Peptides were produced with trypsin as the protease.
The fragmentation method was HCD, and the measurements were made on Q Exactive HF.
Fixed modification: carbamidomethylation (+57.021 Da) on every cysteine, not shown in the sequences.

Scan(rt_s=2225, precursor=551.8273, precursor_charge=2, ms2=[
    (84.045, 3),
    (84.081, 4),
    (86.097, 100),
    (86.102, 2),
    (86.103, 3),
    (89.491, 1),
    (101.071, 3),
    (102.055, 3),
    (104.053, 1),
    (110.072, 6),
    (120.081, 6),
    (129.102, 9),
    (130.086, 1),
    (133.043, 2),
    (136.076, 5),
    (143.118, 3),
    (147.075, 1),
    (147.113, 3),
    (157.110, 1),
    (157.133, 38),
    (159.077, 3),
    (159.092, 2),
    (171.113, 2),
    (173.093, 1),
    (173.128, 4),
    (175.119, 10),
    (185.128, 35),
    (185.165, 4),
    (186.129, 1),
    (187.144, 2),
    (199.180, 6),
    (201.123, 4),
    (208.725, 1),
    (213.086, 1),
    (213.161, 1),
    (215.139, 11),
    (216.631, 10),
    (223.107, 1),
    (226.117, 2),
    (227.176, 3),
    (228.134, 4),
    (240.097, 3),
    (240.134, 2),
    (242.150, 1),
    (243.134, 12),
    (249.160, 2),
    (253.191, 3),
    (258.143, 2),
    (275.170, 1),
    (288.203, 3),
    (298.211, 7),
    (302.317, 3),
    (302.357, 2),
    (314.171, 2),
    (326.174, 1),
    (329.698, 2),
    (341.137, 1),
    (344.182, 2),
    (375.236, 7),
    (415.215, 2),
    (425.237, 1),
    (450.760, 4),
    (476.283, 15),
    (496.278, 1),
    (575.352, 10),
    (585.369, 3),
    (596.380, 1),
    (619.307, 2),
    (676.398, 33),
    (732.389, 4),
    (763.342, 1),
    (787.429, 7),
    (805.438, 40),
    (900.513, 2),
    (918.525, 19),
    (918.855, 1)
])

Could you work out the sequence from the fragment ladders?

The uncharged mass of the precursor at m/z 551.8273 (2+) is 1101.640 Da.

The y ions, taken from the C-terminus, build up from water plus a proton (19.018):
y1 175.119: +156.101 = R
y2 288.203: +113.084 = L/I
y3 375.236: +87.033 = S
y4 476.283: +101.047 = T
y5 575.352: +99.069 = V
y6 676.398: +101.046 = T
y7 805.438: +129.040 = E
y8 918.525: +113.087 = L/I
MH+ exceeds the last y ion by 184.12, corresponding to maybe A + L/I; order not shown

Reading from the N-terminal end, the b series starts at a proton (1.007):
b2 185.128: +184.121 = maybe A + L/I; order not shown
b3 298.211: +113.083 = L/I

Combined: <184.121>LETVTSLR. These steps give only the mass of each gap. L is written for L/I.

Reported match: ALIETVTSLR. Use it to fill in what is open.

- AL: calculated 184.121, observed 184.121
The whole peptide comes to 1101.639 Da, against 1101.640 measured.

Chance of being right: 99%
Annotated peaks: 86.097 L/I immonium; 805.438 y7; 157.133 a2; 185.128 b2; 676.398 y6; 918.525 y8; 476.283 y4; 243.134 int. IE; 215.139 int. IE-CO; 175.119 y1; 575.352 y5; 375.236 y3; 787.429 y7-H2O; 298.211 b3; 199.180 int. LI-CO; 450.760 y8-H2O^2+; 173.128 int. TV-CO; 201.123 int. TV; 288.203 y2; 84.045 E-H2O immonium; 102.055 E immonium; 227.176 int. LI; 329.698 y6-H2O^2+; 900.513 y8-H2O; 344.182 int. IET; 326.174 int. IET-H2O